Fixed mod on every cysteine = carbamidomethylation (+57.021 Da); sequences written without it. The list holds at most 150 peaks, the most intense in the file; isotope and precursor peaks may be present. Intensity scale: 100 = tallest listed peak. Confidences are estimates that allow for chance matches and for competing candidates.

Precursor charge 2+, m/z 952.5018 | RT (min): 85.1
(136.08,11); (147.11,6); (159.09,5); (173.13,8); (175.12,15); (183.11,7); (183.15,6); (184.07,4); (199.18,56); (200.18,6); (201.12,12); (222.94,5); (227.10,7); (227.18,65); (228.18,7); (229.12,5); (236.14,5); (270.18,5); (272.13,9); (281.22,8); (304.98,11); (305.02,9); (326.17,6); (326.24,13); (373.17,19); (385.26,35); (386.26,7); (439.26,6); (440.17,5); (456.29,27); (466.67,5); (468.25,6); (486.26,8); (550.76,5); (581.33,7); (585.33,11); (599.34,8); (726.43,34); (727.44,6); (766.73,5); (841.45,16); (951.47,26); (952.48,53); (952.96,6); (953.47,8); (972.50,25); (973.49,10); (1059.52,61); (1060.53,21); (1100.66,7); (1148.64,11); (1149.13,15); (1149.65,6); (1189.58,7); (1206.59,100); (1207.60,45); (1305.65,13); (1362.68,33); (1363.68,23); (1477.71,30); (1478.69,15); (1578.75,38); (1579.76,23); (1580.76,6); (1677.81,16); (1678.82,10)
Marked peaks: y11 = 1206.59, b2 = 227.18, y10 = 1059.52, a2 = 199.18, y11 iso1 = 1207.60, y15 = 1578.75, y3 = 385.26, y7 = 726.43, y13 = 1362.68, y14 = 1477.71, y4 = 456.29, y9 = 972.50, y13 iso1 = 1363.68, y15 iso1 = 1579.76, y10 iso1 = 1060.53, int VTDG = 373.17, y16 = 1677.81, y8 = 841.45, y1 = 175.12, b3 = 326.24, y12 = 1305.65, int VT = 201.12, y16 iso1 = 1678.82, int DGV = 272.13, b6 = 599.34, int VT-CO = 173.13, b6-H2O = 581.33, int VT-H2O = 183.11, y3 iso1 = 386.26, y11-NH3 = 1189.58, b2 iso1 = 228.18, y7 iso1 = 727.44, y15 iso2 = 1580.76, y4-NH3 = 439.26, a2 iso1 = 200.18
Interpretation: LIVTDGVFSMDGNVAPLR, very strong, 99%
Modified residues: none; Chemical formula: C84H138N22O26S; Calculated mass: 1902.9873 Da; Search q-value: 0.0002; Residues whose order the peaks leave open: G12-V14, P16-L17

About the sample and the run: The sample was digested using trypsin. Measured on Q Exactive HF-X (HCD).